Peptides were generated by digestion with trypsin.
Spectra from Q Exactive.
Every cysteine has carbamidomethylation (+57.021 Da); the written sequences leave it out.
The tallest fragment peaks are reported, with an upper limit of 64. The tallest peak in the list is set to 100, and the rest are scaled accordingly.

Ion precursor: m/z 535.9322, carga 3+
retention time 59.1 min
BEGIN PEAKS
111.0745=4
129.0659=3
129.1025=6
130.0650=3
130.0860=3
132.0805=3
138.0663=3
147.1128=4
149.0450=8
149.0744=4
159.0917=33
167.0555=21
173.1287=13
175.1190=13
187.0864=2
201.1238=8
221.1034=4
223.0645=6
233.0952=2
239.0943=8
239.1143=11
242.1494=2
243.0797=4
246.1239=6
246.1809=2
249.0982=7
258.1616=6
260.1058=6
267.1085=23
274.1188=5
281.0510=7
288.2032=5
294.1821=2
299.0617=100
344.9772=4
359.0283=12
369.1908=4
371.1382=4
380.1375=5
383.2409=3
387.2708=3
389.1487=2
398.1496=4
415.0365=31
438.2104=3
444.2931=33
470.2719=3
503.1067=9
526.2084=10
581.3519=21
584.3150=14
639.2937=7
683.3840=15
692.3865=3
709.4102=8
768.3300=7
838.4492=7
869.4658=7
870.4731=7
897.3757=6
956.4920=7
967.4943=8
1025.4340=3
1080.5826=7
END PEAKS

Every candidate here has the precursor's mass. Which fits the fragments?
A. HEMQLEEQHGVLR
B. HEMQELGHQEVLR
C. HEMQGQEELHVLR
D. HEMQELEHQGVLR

A. Counting the matched b and y ions gives 16 for A, 9 for B, 7 for C and 12 for D.

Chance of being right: 0.99
Assignments: 175.1190 y1+ +R, 288.2032 y2+ +L, 387.2708 y3+ +V, 444.2931 y4+ +G, 581.3519 y5+ +H, 709.4102 y6+ +Q, 838.4492 y7+ +E, 967.4943 y8+ +E, 1080.5826 y9+ +L, 267.1085 b2+ +HE, 398.1496 b3+ +M, 526.2084 b4+ +Q, 639.2937 b5+ +L, 768.3300 b6+ +E, 897.3757 b7+ +E, 1025.4340 b8+ +Q, 692.3865 y6-NH3+, 249.0982 b2-H2O+, 380.1375 b3-H2O+, 239.1143 a2+, 371.1382 int. EMQ-H2O, 389.1487 int. EMQ
Probable co-eluting peptide: LSWVNSHVK/2 at m/z 535.29, with 147.1128 y1+, 201.1238 b2+, 246.1809 y2+, 383.2409 y3+, 470.2719 y4+, 584.3150 y5+, 683.3840 y6+, 869.4658 y7+, 956.4920 y8+